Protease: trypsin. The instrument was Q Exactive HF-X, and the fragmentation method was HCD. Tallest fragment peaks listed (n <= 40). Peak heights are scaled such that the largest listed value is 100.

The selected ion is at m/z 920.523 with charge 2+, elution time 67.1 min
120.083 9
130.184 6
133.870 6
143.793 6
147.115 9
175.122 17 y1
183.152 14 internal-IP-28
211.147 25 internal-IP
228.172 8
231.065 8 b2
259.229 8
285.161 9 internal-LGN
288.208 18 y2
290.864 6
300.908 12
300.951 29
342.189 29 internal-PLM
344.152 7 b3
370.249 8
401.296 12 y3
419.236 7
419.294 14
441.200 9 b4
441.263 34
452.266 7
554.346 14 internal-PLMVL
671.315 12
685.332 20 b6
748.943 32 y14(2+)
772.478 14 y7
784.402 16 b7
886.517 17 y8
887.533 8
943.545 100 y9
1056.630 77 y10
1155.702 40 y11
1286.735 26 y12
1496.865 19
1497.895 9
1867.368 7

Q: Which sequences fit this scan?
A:
#1 N(deam)DIPLMVLGNGSNLIIR (prob. 98%)

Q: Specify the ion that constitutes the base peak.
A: What appears at m/z 943.545 is y9, namely the last 9 residues (GNGSNLIIR), charge 1+.

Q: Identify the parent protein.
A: UDP-N-acetylenolpyruvoylglucosamine reductase (murB, A0A2X0PYL0, Brochothrix thermosphacta), residues 58 to 74.